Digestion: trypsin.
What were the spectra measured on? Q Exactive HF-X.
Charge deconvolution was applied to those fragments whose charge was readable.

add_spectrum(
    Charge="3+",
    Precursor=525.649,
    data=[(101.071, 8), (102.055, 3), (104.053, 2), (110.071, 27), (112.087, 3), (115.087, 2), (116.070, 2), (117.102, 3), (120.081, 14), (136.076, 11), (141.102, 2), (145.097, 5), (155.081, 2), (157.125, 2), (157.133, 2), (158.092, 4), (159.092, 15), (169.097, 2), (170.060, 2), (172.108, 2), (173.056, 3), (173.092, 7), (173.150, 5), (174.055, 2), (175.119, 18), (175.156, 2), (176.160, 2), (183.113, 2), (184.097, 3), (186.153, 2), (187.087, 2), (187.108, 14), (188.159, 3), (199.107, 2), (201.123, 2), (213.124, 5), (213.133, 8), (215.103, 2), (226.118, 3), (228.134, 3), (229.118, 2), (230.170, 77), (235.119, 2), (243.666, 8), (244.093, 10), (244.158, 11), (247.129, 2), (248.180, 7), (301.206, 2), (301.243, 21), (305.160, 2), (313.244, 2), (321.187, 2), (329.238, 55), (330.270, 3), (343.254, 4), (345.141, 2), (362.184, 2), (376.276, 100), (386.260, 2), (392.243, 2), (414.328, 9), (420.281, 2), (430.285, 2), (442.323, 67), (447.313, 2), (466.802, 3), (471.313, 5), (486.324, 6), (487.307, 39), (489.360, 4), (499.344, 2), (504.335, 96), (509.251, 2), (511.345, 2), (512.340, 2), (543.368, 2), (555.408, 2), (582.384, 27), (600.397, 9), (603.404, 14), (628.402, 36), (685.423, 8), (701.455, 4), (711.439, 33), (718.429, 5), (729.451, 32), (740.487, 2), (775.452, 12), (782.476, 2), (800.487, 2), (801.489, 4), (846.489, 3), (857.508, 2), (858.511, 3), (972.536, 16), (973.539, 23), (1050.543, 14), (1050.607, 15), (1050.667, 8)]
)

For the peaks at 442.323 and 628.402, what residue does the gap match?
That is a gap of 186.079, so it matches tryptophan (W) (residue mass 186.079).

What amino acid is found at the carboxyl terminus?
Lysine (K)

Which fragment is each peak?
| m/z | ion |
|---|---|
| 376.276 | y1 |
| 504.335 | y2 |
| 603.404 | y3 |
| 718.429 | y4 |
| 775.452 | y5 |
| 846.489 | y6 |
| 329.238 | b1 |
| 442.323 | b2 |
| 628.402 | b3 |
| 729.451 | b4 |
| 800.487 | b5 |
| 857.508 | b6 |
| 972.536 | b7 |
| 486.324 | y2-H2O |
| 487.307 | y2-NH3 |
| 244.158 | y2-NH3++ |
| 711.439 | b4-H2O |
| 782.476 | b5-H2O |
| 301.243 | a1 |
| 414.328 | a2 |
| 701.455 | a4 |
| 145.097 | TA-CO internal |
| 155.081 | TA-H2O internal |
| 173.056 | GD internal |
| 173.092 | TA internal |
| 187.108 | DV-CO internal |
| 215.103 | DV internal |
| 228.134 | VQ internal |
| 244.093 | AGD internal |
| 345.141 | TAGD internal |
| 101.071 | imm Q |
| 159.092 | imm W |
| 230.170 | cleaved tag |

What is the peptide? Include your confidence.
[TMT6plex]-VIWTAGDVQK[TMT6plex] [0.99]